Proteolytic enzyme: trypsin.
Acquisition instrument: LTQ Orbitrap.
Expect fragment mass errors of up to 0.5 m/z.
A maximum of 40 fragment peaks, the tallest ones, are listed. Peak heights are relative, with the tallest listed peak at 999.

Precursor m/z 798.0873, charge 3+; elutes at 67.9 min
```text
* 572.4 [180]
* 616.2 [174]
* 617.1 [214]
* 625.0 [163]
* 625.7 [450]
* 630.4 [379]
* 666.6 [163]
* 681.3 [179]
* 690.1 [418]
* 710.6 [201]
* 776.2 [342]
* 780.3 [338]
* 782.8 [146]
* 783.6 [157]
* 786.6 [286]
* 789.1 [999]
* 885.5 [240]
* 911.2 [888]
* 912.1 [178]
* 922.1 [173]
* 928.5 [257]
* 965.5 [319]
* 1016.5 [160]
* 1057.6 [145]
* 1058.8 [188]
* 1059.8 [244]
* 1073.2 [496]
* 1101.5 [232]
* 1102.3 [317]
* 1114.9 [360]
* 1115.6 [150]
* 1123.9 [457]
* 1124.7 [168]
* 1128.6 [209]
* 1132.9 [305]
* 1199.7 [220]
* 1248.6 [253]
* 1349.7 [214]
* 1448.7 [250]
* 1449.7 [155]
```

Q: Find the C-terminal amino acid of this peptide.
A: Residue: lysine (K).

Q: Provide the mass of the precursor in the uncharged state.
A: 2391.240 Da, obtained as 3 × (m/z − 1.00728).

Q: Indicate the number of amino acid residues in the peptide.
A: It contains 22 residues.

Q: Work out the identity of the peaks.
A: 572.4 = y5, 928.5 = y8 +SIR, 1057.6 = y9 +E, 1128.6 = y10 +A, 1199.7 = y11 +A, 786.6 = y15++, 922.1 = y18++ +ALS, 776.2 = b15++, 911.2 = b17++ +IR, 1016.5 = b19++ +PN, 1073.2 = b20++ +L, 1123.9 = b21++ +T

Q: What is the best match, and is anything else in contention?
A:
* YRTEALSGESVAAESIRPNLTK, 0.99

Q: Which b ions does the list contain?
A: b15, b17, b19, b20 and b21.